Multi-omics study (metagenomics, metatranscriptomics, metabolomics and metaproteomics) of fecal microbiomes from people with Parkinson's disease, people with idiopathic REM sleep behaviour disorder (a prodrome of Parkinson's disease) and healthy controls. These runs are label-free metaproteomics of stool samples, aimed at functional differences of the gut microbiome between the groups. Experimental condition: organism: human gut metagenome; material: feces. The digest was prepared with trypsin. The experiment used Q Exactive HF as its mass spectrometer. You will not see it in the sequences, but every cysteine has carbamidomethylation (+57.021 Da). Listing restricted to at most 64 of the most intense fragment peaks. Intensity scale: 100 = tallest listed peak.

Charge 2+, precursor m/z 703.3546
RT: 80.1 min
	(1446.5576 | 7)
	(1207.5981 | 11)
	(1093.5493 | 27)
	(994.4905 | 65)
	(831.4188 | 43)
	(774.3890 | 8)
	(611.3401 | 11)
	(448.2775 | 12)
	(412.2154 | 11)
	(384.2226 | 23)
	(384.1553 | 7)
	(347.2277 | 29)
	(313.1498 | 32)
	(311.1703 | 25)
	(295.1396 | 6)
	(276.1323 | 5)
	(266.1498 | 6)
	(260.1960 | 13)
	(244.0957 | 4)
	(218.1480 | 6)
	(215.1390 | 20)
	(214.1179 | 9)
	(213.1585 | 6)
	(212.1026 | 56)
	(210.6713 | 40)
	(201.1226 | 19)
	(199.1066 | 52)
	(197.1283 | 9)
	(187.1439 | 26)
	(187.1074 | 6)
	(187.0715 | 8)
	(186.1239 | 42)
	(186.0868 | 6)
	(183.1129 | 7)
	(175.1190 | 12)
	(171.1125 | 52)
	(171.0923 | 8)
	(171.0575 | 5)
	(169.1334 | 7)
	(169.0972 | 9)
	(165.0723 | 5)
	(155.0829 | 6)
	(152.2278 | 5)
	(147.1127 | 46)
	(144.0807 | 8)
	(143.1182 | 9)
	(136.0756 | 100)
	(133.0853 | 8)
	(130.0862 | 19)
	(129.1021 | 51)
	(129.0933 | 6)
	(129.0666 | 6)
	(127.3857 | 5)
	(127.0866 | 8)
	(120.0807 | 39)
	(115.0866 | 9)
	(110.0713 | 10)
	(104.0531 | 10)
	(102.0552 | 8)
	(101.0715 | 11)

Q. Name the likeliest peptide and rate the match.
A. {"TPNVYGYYTSLK": "confident, 99%"}

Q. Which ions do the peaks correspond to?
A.
129.1021 y1-H2O
130.0862 y1-NH3
136.0756 Imm-Y
147.1127 y1
171.1125 a2
183.1129 int. SL-H2O
186.1239 int. NV-CO
199.1066 b2
201.1226 int. SL
212.1026 int. PN
214.1179 int. NV
260.1960 y2
295.1396 b3-H2O
311.1703 int. PNV
313.1498 b3
347.2277 y3
384.1553 int. YGY
384.2226 a4
412.2154 b4
448.2775 y4
611.3401 y5
774.3890 y6
831.4188 y7
994.4905 y8
1093.5493 y9
1207.5981 y10

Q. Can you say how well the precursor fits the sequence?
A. Theoretical m/z = 703.3535, thus error = +1.5 ppm.